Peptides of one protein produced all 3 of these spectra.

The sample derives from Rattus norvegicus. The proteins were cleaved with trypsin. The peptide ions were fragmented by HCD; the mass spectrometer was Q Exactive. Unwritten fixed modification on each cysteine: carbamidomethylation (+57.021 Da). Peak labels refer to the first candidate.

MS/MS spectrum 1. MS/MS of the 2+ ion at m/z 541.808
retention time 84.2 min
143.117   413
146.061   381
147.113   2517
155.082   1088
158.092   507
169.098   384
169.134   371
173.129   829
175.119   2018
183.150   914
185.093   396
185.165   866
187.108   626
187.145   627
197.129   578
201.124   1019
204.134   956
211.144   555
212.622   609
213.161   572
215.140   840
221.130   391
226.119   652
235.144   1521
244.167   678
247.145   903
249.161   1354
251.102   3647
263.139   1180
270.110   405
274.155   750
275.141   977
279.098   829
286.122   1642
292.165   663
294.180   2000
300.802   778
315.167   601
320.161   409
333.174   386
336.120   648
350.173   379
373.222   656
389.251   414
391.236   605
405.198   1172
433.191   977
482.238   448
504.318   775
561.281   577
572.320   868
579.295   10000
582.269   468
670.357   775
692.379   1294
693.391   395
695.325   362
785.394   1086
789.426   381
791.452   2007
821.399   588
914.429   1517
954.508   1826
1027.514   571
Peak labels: {"y1 +K": 147.113, "y2 +F": 294.180, "y4 +GM": 482.238, "y5 +P": 579.295, "y6 +I": 692.379, "y7 +V": 791.452, "y8 +Y": 954.508, "b2 +KY": 292.165, "b3 +V": 391.236, "b4 +I": 504.318, "b7 +PGM": 789.426, "b2-18": 274.155, "b2-17": 275.141, "b3-18": 373.222, "int(PGM)": 286.122, "int(PGMF)": 433.191}
Suggested sequence: KYVIPGMFK (prob. 99%)
Another precursor seems to contribute: DYGVYLEDSGHTLR, 3+, precursor 542.26. Ions: y1 175.119, b2 279.098, b3 336.120, y3 389.251, y7 785.394, y8 914.429, y9 1027.514

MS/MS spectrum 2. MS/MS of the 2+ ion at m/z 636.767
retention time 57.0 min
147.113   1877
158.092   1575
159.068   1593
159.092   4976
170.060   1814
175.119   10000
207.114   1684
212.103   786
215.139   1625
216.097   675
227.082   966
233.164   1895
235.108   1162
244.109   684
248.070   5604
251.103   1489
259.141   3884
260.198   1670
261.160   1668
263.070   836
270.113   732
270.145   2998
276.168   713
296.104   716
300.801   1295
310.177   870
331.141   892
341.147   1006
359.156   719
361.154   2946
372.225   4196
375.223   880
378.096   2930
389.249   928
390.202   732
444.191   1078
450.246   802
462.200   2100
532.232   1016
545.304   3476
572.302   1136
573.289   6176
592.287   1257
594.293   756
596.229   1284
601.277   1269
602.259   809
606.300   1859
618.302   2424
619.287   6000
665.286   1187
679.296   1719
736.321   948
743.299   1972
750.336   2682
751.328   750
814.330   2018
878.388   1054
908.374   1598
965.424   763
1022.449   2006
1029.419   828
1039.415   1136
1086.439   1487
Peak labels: {"y1 +R": 175.119, "y4 +CNM(+15.99)": 596.229, "y5 +F": 743.299, "y6 +A": 814.330, "y8 +SQ": 1029.419, "y9 +G": 1086.439, "b2 +WG": 244.109, "b3 +S": 331.141, "y1-17": 158.092, "y4-64": 532.232, "y5-64": 679.296, "y6-64": 750.336, "y8-64": 965.424, "y9-64": 1022.449, "immonium W": 159.092}
Suggested sequence: WGSQAFCNM(+15.99)R (prob. 99%)

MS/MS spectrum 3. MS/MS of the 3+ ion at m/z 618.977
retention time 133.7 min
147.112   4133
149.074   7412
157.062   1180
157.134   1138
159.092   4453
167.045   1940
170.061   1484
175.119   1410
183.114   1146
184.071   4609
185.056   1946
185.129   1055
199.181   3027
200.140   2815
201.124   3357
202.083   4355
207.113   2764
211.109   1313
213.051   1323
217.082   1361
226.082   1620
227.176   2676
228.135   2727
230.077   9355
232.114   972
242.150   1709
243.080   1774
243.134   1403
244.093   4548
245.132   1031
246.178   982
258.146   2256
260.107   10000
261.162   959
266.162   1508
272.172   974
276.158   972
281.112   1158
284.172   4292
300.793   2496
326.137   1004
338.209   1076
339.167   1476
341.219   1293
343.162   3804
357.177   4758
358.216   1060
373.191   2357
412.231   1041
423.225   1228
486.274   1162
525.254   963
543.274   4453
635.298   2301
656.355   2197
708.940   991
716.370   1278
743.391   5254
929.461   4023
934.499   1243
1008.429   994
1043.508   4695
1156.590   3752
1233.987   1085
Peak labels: {"y1 +K": 147.112, "y2 +H": 284.172, "y3 +Q": 412.231, "y4 +M": 543.274, "y5 +I": 656.355, "y6 +S": 743.391, "y7 +W": 929.461, "y8 +N": 1043.508, "y9 +L": 1156.590, "b2 +ND": 230.077, "b3 +I": 343.162, "y2-18": 266.162, "b2-17": 213.051, "b3-17": 326.137, "a2": 202.083, "int(IEN-18)": 339.167, "int(NIL)": 341.219, "int(IEN)": 357.177, "int(IMQ)": 373.191, "immonium W": 159.092}
Suggested sequence: NDIENILNWSIMQHK (prob. 99%)

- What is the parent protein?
  Cytoplasmic aconitate hydratase (Aco1, Q63270).

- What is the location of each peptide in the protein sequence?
  NDIENILNWSIMQHK (58-72), WGSQAFCNMR (159-168), KYVIPGMFK (602-610).

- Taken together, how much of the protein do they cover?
  The coverage comes to 34 of 889 residues, or 4%.